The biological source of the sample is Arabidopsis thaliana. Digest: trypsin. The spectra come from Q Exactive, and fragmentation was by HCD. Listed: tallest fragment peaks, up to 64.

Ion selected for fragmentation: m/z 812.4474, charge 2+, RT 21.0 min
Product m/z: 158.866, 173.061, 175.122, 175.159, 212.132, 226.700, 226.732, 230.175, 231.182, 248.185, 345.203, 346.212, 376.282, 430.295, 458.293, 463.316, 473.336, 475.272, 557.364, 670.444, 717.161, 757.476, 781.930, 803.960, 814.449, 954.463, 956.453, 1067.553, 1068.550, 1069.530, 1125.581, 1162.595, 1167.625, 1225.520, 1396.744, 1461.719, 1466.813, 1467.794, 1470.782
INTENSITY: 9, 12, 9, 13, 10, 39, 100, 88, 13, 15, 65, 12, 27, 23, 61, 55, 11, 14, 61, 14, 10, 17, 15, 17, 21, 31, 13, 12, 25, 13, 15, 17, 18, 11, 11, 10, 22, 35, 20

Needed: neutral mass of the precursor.
Mass (neutral) 1622.880 Da, computed as (m/z − 1.00728) × 2.

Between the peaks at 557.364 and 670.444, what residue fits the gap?
Spacing 113.080 -> leucine or isoleucine (L/I), residue mass 113.084.

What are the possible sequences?
1) [TMT6plex]-DLVISEC[Carbamidomethyl]DSK[TMT6plex], 0.99

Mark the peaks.
230.175 is whole tag; 231.182 is whole tag isotope; 345.203 is b1; 346.212 is b1 isotope; 376.282 is y1; 430.295 is a2; 458.293 is b2; 463.316 is y2; 557.364 is b3; 670.444 is b4; 757.476 is b5; 803.960 is prec-NH3 2+; 954.463 is y6; 1067.553 is y7

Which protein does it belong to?
Cyclase-associated protein 1 (CAP1, O65902), residues 337 to 346; number of other genes with the same peptide: 2.

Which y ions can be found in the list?
y1, y2, y6 and y7.